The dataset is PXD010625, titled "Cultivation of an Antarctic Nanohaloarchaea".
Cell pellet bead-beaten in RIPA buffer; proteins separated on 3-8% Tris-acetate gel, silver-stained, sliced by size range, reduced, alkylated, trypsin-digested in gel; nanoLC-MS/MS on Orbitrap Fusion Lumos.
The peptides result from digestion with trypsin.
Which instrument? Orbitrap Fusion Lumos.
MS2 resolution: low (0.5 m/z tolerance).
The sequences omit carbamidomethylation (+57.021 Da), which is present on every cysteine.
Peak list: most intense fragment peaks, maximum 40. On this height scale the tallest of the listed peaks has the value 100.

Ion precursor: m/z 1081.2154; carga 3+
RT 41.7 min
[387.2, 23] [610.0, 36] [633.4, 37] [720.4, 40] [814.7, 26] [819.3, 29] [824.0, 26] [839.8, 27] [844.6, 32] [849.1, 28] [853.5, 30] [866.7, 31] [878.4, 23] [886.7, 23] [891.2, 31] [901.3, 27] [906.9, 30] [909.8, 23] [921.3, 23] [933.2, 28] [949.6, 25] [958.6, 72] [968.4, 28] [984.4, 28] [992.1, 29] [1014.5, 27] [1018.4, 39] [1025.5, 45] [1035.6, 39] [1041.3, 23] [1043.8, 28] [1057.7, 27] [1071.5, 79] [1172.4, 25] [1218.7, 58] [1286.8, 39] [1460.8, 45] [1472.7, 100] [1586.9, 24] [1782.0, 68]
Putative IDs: {"TDTGPKDTAAIFIEPVLGEGGFYAASPEFLK": "90%"}
PTMs: none
Mass error: +0.4 ppm
Marked peaks: 610.0 = b12^2, 633.4 = y5, 720.4 = y6, 891.2 = y17^2, 958.6 = b10, 1025.5 = y9, 1035.6 = b21^2, 1071.5 = b11, 1172.4 = y10, 1218.7 = b12, 1286.8 = y12, 1460.8 = b14, 1472.7 = y14, 1782.0 = y17